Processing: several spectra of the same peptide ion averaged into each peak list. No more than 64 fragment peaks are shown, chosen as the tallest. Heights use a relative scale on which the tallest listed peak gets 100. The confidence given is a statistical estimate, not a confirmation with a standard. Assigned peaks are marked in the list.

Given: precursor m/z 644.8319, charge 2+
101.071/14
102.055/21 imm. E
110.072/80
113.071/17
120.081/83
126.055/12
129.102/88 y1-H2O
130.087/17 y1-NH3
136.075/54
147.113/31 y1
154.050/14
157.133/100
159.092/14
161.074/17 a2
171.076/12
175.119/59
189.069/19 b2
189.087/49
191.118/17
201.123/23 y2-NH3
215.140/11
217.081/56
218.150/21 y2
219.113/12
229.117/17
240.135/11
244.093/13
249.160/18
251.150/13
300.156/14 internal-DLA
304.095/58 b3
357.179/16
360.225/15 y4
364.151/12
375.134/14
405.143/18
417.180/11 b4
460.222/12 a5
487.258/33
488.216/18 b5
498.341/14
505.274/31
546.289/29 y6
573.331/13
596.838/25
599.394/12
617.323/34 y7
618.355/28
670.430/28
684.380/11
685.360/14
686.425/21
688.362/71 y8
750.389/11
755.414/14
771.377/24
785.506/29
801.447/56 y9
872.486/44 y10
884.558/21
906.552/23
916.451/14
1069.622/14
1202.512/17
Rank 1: GMDLAIAAGEAAAK (near certain, 99%)
Formula: C54H93N15O19S | Matched intensity: 35% | Backbone bonds with an ion: 10 of 13 | Source protein: Protein FixC (fixC, P68644) | Position in protein: 316-329 | Species: Escherichia coli

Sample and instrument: The specimen is from Escherichia coli. The fragments were produced by HCD.